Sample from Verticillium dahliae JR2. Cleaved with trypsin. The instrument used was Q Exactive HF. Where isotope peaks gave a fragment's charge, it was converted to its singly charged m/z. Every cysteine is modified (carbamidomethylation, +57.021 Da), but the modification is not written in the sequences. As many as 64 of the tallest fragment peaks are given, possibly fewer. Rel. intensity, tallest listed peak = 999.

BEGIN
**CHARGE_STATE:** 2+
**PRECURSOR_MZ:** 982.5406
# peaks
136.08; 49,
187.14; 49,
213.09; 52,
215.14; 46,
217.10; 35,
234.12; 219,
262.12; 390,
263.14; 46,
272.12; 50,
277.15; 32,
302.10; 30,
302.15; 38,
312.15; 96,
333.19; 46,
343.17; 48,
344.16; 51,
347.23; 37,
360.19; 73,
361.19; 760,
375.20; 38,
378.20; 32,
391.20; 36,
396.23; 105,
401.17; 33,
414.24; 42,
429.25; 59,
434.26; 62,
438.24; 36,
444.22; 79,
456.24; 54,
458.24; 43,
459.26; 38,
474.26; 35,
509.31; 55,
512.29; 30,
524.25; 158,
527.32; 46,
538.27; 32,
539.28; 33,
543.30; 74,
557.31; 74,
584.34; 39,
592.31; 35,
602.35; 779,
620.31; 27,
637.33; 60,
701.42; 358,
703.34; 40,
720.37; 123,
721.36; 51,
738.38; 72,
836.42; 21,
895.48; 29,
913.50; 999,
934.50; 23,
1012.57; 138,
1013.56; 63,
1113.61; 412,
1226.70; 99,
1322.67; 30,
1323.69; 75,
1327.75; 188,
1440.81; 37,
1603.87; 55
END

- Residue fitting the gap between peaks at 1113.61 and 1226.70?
  For a gap of 113.09, the match is leucine or isoleucine (L/I), with residue mass 113.08.

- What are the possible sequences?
  NFVYLTITVPDVPASSLK
Assignment confidence: firm, 99%

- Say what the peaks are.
  y3 = 347.23, y4 = 434.26, y6 = 602.35, y7 = 701.42, y9 = 913.50, y10 = 1012.57, y11 = 1113.61, y11++ = 557.31, y12 = 1226.70, y13 = 1327.75, b2 = 262.12, b3 = 361.19, b4 = 524.25, b5 = 637.33, b6 = 738.38, y6-H2O = 584.34, y9-H2O = 895.48, b3-NH3 = 344.16, b5-NH3 = 620.31, b6-H2O = 720.37, b8-H2O = 934.50, a2 = 234.12, a3 = 333.19, internal LT-CO = 187.14, internal PD = 213.09, internal LT = 215.14, internal VY = 263.14, internal YL = 277.15, internal VPD = 312.15, internal YLT-H2O = 360.19, internal YLT = 378.20, internal PASSL = 456.24, imm Y = 136.08

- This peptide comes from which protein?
  CS domain-containing protein (BJF96_g276, A0A2J8CMA8), residues 24 to 41.